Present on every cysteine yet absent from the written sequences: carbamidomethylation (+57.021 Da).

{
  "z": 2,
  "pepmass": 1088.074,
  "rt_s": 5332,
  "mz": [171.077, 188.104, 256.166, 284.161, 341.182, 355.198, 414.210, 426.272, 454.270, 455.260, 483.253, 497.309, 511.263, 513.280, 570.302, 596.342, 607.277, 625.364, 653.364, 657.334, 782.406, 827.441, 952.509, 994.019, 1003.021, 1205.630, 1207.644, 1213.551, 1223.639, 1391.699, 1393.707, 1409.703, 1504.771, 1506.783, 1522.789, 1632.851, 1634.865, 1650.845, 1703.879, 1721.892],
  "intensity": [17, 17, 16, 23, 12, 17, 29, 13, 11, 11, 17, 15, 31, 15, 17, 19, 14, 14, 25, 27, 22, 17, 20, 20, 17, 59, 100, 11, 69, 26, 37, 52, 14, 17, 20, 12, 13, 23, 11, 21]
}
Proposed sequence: unknown
Precursor neutral mass: 2174.133 Da

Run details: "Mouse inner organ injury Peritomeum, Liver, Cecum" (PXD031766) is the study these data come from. Species of origin: Mus musculus. Proteolysis was carried out with trypsin. Measured on Q Exactive HF (HCD).